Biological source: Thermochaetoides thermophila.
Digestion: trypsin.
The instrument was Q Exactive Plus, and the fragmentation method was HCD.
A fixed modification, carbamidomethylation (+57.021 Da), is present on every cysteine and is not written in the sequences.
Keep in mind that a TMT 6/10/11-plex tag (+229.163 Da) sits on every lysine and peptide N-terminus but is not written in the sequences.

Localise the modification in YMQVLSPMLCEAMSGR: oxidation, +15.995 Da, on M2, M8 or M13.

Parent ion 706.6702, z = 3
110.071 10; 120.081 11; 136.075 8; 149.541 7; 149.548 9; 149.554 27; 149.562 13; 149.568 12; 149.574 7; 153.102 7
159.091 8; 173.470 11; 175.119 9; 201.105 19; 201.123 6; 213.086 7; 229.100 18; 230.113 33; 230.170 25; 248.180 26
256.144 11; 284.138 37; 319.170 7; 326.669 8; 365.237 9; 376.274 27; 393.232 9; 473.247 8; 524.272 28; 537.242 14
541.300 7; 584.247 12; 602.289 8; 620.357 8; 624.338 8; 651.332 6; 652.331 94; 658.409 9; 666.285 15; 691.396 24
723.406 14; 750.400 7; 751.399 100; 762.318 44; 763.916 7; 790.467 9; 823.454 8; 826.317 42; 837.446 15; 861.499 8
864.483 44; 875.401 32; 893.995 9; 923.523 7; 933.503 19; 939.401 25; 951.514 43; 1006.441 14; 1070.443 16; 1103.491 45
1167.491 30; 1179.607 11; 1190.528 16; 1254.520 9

Evidence: y6 at 666.285, y7 at 826.317 and y8 at 939.401. Fits M13. Does not fit M8. M13 fits b3 at 652.331, b4 at 751.399 and b5 at 864.483; the alternative, M2, fails to. YMQVLSPMLCEAM[Oxidation]SGR, with M13 as the site.

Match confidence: 99%
Ions assigned: Imm-Y 136.075; y1 175.119; int. PM-CO 201.105; int. LS 201.123; int. PM 229.100; whole tag 230.170; y3 319.170; a1 365.237; b1 393.232; y5-CH4SO 473.247; b2 524.272; y5 537.242; y10^2+ 584.247; y6-CH4SO 602.289; a3 624.338; b3 652.331; y6 666.285; a4 723.406; b4 751.399; y7-CH4SO 762.318; y7 826.317; b5 864.483; y8-CH4SO 875.401; a6 923.523; b6-H2O 933.503; y8 939.401; b6 951.514; y9-CH4SO 1006.441; y9 1070.443; y10-CH4SO 1103.491; y10 1167.491; b8 1179.607; y11-CH4SO 1190.528; y11 1254.520